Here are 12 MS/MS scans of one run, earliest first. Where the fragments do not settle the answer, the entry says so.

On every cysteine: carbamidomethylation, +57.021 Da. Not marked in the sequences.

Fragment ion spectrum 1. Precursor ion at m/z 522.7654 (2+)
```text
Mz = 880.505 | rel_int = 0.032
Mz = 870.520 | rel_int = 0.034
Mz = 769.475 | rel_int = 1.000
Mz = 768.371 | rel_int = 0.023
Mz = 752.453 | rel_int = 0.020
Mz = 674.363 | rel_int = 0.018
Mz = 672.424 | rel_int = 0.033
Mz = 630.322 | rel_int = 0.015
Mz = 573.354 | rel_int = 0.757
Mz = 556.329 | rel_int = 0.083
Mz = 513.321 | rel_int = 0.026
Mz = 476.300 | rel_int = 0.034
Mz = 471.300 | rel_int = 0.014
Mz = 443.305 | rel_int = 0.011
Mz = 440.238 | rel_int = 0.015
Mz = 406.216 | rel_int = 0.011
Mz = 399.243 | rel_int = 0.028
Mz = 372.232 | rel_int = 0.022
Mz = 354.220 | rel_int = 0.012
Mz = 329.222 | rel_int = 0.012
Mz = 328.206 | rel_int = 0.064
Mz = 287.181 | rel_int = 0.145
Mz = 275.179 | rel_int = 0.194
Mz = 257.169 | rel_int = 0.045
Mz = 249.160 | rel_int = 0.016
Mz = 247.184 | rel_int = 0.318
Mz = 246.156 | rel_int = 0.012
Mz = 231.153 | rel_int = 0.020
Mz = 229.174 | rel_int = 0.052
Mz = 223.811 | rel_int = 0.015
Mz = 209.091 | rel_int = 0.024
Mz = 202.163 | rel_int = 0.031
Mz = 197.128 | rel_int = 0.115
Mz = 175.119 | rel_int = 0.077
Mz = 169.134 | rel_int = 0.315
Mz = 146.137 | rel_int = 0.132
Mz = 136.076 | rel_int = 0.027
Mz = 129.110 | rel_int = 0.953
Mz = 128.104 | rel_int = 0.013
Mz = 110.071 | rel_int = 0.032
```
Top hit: LYNVDAGHR, low
Identified fragments:
* 110.071 = H immonium
* 136.076 = Y immonium
* 175.119 = y1
* 249.160 = a2
* 440.238 = y4
* 768.371 = y7

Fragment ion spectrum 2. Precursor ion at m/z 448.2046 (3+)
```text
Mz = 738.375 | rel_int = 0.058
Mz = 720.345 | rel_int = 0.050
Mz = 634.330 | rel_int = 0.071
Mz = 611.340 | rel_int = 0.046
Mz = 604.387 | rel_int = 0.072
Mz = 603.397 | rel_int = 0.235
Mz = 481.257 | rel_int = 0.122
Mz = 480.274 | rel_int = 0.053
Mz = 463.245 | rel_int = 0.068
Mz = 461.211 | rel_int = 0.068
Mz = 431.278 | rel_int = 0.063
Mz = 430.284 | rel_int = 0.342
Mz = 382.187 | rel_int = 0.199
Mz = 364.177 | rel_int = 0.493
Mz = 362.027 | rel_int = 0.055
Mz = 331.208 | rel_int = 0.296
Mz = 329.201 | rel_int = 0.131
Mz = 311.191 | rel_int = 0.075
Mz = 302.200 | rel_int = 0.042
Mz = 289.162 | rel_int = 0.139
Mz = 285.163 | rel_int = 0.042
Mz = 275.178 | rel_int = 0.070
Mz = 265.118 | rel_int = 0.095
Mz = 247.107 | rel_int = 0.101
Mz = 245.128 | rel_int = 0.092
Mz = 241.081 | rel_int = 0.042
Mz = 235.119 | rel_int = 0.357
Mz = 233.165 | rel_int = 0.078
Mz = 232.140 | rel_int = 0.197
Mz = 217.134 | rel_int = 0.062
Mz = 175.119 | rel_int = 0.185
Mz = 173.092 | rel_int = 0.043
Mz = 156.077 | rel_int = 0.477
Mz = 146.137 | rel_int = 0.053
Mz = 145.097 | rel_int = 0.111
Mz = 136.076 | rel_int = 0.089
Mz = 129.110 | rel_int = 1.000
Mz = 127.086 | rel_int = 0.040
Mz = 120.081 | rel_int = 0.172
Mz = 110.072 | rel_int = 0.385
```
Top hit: SCGPTEAAHWAR, very low
Identified fragments:
* 110.072 = H immonium
* 175.119 = y1

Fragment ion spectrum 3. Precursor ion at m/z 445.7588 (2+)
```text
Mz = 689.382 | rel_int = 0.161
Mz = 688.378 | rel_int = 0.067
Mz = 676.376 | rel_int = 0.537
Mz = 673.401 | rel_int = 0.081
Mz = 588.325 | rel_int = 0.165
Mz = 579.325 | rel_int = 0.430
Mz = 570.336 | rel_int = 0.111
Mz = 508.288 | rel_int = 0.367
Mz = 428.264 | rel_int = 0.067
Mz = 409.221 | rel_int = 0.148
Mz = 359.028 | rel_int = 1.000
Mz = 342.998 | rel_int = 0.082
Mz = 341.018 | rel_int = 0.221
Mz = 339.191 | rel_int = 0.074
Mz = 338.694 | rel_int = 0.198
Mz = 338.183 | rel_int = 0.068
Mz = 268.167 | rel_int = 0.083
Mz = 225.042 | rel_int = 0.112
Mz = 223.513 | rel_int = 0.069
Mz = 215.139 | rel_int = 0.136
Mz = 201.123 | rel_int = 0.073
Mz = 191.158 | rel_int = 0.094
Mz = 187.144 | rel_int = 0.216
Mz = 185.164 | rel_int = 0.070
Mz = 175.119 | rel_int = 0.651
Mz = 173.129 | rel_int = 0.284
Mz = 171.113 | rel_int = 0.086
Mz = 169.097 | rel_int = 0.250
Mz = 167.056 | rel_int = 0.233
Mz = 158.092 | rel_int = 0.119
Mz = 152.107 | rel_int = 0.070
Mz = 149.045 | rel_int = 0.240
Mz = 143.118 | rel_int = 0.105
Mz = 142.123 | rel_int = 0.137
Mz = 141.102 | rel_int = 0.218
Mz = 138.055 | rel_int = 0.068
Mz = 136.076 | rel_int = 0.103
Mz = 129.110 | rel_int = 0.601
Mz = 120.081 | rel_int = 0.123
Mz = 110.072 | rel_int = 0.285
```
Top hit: LTPAVYAR, very high
Identified fragments:
* 136.076 = Y immonium
* 158.092 = y1-NH3
* 175.119 = y1
* 187.144 = a2
* 215.139 = b2
* 268.167 = int PAV
* 338.694 = y6++
* 409.221 = y3
* 508.288 = y4
* 579.325 = y5
* 676.376 = y6

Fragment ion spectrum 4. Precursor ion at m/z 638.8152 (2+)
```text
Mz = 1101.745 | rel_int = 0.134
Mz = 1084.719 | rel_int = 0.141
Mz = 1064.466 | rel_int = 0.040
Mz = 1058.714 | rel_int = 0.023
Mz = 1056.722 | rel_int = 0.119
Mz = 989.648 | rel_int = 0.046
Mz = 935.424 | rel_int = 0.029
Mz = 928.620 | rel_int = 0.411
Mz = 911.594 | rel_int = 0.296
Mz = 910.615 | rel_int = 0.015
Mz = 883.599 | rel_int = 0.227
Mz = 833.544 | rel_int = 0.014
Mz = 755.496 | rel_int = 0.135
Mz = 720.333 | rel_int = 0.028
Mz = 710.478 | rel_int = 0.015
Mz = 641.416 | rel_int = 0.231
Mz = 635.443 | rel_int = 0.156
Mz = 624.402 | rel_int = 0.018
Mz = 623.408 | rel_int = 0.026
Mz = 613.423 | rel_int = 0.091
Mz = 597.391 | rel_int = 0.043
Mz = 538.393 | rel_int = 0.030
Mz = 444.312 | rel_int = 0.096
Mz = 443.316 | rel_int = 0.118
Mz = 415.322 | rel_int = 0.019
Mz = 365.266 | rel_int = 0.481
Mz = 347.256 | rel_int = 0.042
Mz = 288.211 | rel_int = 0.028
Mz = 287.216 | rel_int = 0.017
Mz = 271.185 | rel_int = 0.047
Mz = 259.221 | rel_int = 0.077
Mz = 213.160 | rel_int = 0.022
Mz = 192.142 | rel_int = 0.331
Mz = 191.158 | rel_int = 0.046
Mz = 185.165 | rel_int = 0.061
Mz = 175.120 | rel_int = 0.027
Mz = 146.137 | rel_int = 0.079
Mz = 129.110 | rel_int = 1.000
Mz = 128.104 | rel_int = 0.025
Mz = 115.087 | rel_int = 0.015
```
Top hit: LVESQGEMIDR, low
Identified fragments:
* 175.120 = y1
* 185.165 = a2
* 213.160 = b2
* 720.333 = y6
* 935.424 = y8
* 1064.466 = y9

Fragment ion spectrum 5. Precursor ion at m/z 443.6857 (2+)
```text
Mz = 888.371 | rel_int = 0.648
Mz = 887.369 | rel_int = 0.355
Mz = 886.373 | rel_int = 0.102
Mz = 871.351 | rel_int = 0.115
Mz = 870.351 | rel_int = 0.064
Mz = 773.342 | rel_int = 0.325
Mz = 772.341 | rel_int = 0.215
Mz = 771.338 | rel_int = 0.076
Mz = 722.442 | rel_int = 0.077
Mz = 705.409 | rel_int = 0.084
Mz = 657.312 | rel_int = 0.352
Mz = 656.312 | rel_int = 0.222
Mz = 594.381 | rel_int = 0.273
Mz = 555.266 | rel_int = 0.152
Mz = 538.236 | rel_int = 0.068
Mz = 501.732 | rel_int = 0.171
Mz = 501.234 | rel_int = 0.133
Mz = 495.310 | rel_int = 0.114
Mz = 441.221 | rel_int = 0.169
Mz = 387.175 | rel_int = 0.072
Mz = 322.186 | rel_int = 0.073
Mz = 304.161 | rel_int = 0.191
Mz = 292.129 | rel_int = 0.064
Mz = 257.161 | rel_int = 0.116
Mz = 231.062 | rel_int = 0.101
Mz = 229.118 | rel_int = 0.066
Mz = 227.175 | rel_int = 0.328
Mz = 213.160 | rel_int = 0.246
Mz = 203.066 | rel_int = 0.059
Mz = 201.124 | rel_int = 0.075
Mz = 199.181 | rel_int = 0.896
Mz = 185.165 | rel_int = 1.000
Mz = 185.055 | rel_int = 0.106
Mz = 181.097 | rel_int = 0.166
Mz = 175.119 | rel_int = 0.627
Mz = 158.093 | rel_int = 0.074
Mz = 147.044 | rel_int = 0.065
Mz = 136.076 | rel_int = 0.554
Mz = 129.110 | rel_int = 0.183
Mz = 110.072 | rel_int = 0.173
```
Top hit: DDTNHER, very high
Identified fragments:
* 110.072 = H immonium
* 158.093 = y1-NH3
* 175.119 = y1
* 203.066 = a2
* 231.062 = b2
* 304.161 = y2
* 441.221 = y3
* 538.236 = y4-NH3
* 555.266 = y4
* 656.312 = y5
* 771.338 = y6

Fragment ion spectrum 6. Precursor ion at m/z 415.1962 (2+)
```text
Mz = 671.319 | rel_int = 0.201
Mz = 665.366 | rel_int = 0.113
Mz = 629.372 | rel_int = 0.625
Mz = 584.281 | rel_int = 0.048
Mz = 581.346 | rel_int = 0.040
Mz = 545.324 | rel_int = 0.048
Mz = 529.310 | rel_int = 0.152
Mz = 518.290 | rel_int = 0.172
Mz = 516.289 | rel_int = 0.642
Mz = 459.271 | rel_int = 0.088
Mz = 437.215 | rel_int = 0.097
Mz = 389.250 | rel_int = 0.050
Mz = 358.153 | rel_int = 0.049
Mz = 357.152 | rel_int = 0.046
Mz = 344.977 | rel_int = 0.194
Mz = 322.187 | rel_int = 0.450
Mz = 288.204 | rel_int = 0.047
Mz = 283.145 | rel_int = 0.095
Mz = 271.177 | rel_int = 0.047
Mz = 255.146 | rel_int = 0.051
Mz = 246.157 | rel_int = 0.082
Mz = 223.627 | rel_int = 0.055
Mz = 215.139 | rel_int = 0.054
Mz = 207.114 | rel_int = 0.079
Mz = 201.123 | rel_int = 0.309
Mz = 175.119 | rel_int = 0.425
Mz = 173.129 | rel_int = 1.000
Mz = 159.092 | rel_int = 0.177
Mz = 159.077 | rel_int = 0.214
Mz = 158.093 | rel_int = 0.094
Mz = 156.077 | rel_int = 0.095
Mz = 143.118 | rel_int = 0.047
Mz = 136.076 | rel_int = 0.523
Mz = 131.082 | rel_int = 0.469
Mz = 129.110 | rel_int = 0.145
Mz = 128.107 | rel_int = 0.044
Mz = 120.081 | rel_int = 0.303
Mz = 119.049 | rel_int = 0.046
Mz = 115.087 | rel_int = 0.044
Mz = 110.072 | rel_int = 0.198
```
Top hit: SASFDFR, very high
Identified fragments:
* 120.081 = F immonium
* 131.082 = a2
* 158.093 = y1-NH3
* 159.077 = b2
* 175.119 = y1
* 322.187 = y2
* 437.215 = y3
* 584.281 = y4
* 671.319 = y5

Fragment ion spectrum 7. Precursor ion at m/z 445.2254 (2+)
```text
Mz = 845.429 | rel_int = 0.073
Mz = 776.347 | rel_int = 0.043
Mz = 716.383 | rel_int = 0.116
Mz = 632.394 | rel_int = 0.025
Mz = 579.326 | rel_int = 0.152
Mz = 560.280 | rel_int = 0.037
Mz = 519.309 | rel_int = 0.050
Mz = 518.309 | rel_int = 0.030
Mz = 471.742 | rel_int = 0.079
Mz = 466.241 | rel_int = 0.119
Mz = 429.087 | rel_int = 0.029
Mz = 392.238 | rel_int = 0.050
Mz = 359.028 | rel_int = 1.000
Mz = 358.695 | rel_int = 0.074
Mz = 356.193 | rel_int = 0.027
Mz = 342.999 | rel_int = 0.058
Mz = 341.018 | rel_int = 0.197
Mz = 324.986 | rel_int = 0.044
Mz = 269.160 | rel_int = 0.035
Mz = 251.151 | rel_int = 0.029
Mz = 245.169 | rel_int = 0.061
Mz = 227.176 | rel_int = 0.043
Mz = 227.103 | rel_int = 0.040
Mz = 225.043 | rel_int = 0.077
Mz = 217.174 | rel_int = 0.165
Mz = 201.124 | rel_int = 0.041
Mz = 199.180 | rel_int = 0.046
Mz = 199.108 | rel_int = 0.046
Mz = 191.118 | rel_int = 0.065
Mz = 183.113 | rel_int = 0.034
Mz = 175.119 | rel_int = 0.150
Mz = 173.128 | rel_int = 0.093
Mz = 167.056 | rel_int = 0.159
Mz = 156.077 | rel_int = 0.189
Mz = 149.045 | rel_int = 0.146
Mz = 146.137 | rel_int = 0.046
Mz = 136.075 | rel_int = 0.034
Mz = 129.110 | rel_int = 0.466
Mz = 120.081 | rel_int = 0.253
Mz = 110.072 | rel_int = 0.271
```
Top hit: LSEGFSIH, high
Identified fragments:
* 110.072 = H immonium
* 120.081 = F immonium
* 156.077 = y1
* 173.128 = a2
* 183.113 = b2-H2O
* 201.124 = b2
* 251.151 = y2-H2O
* 269.160 = y2
* 356.193 = y3
* 560.280 = y5
* 776.347 = y7

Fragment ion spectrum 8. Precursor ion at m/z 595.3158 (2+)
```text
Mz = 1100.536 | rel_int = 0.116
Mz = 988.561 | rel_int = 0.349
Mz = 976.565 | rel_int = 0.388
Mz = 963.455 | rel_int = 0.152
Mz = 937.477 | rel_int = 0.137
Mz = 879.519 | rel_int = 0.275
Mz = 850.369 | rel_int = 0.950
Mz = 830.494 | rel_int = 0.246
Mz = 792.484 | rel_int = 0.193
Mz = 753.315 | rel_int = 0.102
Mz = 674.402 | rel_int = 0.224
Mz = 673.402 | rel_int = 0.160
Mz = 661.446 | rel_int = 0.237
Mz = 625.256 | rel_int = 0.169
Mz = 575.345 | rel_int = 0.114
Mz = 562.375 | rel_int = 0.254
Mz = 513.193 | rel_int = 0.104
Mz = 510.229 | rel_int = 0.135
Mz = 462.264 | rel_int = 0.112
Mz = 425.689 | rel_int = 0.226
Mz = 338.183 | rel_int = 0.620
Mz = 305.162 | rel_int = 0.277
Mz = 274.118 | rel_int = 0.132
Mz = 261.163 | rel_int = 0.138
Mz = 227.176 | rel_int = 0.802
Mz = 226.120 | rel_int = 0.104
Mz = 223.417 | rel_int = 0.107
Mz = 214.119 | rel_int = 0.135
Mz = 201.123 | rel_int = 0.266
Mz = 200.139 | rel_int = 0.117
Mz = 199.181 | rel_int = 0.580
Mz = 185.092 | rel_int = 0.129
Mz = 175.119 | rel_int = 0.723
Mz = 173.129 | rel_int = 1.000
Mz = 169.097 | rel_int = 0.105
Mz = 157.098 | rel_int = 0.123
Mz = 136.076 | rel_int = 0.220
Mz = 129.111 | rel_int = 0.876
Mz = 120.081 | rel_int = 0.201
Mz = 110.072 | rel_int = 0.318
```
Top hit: ILIPQDGDYR, very high
Identified fragments:
* 136.076 = Y immonium
* 175.119 = y1
* 199.181 = a2
* 226.120 = int PQ
* 227.176 = b2
* 338.183 = y2
* 425.689 = y7++
* 510.229 = y4
* 513.193 = int PQDGD
* 625.256 = y5
* 753.315 = y6
* 850.369 = y7
* 963.455 = y8

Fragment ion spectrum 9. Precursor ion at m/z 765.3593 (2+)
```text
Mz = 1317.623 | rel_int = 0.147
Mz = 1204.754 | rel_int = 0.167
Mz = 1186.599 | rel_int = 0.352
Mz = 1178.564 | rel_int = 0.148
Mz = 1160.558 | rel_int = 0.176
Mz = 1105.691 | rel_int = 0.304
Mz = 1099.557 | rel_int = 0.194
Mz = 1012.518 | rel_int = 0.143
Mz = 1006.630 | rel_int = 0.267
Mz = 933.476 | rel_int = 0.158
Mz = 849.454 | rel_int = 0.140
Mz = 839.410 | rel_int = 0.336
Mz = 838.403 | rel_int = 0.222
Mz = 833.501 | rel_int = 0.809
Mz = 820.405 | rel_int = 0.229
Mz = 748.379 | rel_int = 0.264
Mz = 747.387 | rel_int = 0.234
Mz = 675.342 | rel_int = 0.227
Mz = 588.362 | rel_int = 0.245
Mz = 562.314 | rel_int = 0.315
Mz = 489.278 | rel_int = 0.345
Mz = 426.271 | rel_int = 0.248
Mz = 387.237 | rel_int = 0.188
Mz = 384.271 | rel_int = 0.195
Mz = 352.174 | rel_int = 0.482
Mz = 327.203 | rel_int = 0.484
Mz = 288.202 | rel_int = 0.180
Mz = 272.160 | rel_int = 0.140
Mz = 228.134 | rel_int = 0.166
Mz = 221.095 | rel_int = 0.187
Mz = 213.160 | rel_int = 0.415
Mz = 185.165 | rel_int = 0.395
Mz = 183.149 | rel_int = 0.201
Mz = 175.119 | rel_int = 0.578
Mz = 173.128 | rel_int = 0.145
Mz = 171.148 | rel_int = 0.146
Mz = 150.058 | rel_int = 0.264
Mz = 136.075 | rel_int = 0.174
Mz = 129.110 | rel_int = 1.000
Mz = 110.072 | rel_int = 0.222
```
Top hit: LPHSGEAQLSGTMAM, high
Identified fragments:
* 110.072 = H immonium
* 150.058 = y1
* 183.149 = a2
* 221.095 = y2
* 933.476 = b9
* 1160.558 = b12-H2O

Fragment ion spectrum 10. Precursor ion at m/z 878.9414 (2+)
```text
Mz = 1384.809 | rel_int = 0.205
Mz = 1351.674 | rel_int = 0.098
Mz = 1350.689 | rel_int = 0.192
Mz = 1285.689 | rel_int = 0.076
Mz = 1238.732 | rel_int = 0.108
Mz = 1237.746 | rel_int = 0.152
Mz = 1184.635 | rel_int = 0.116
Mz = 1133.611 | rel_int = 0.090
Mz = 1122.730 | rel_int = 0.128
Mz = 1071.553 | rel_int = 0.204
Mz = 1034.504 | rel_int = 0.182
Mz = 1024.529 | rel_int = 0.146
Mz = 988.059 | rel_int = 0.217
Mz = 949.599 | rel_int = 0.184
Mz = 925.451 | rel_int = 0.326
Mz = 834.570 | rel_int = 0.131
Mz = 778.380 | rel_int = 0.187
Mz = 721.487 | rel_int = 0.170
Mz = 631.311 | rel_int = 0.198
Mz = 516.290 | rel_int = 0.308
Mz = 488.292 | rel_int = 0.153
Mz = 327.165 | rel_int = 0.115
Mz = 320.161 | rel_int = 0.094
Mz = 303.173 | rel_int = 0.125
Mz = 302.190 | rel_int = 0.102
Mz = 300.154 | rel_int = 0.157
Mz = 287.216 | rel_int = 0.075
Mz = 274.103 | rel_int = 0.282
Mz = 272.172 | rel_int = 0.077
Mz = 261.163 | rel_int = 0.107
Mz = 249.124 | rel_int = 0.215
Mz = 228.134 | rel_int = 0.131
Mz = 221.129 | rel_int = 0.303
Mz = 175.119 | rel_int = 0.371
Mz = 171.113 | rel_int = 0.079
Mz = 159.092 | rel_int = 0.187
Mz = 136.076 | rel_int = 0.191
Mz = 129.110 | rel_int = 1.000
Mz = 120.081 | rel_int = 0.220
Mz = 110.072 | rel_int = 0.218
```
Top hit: MGGPETLGDVHDFLLR, high
Identified fragments:
* 110.072 = H immonium
* 120.081 = F immonium
* 175.119 = y1
* 1071.553 = y9
* 1184.635 = y10
* 1285.689 = y11

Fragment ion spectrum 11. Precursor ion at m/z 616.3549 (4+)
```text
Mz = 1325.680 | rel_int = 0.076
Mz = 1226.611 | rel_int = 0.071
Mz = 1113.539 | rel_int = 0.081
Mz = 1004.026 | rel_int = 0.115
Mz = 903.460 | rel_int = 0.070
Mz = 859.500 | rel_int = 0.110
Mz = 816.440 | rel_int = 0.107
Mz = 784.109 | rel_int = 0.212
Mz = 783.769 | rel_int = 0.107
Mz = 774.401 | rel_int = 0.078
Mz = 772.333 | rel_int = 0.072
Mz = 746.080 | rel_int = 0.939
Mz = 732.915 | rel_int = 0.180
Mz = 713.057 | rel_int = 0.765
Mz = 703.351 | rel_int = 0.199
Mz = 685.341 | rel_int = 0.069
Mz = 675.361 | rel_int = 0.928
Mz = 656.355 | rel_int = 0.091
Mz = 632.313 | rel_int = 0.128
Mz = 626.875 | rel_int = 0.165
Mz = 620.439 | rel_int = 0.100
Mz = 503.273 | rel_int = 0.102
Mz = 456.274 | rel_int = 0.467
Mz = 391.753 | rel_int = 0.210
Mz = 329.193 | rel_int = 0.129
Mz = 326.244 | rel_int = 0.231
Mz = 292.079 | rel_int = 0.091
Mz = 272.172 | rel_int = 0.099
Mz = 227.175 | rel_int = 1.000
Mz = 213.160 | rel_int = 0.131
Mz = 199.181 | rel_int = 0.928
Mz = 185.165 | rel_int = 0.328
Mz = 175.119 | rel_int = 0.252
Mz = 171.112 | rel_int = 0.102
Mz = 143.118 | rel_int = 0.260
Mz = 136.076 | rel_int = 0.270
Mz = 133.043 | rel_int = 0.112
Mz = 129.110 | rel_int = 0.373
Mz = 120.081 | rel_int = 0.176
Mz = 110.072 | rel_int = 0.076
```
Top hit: ILVIGMTNRPDLIDEALLRPGR, very high
Identified fragments:
* 143.118 = int IG-CO
* 171.112 = int IG
* 175.119 = y1
* 185.165 = int LV-CO
* 199.181 = a2
* 213.160 = int LV
* 227.175 = b2
* 326.244 = b3
* 329.193 = y3
* 391.753 = y7++
* 456.274 = y8++
* 626.875 = y11++
* 656.355 = y17+++
* 675.361 = y18+++
* 713.057 = y19+++
* 732.915 = y13++
* 746.080 = y20+++
* 783.769 = y21+++
* 784.109 = y21+++ isotope
* 1004.026 = y18-NH3++

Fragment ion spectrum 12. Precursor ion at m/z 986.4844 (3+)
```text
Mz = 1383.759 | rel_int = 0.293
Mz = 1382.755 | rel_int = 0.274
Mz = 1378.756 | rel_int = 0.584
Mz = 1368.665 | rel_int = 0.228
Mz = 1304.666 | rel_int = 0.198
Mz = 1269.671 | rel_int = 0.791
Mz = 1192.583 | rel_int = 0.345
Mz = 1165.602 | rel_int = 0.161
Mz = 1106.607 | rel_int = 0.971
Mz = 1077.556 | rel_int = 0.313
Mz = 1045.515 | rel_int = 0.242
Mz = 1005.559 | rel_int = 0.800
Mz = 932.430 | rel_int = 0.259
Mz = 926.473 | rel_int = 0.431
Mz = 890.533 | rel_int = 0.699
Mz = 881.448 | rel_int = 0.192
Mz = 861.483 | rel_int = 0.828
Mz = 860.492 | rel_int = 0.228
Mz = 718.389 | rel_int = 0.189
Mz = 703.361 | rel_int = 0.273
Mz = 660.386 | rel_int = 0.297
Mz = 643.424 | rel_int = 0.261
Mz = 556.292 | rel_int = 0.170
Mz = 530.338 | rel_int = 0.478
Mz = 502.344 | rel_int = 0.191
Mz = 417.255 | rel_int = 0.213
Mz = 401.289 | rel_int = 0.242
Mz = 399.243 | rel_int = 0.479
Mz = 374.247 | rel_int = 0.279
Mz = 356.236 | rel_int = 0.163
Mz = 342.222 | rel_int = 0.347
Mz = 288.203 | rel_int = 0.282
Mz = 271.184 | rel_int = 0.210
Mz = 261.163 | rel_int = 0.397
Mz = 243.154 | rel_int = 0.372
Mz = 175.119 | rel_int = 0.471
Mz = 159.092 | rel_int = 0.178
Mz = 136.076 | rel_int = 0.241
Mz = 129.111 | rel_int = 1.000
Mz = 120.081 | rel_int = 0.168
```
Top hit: IYGHLDVQPAALEDGWDSEPFTLVER, high
Identified fragments:
* 120.081 = F immonium
* 136.076 = Y immonium
* 159.092 = W immonium
* 175.119 = y1
* 861.483 = y7
* 926.473 = b8
* 1077.556 = y9
* 1165.602 = b11
* 1192.583 = y10

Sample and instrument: The sample was sourced from Homo sapiens. Experimental condition: material: brain tissue, entorhinal cortex; clinical group: Alzheimer's disease (Braak stage III-IV); extract: NAS-d3 chemical acetylation, unenriched peptides (global proteome and acetylome). The proteins were cleaved with trypsin. Run on Q Exactive HF, fragmented with HCD.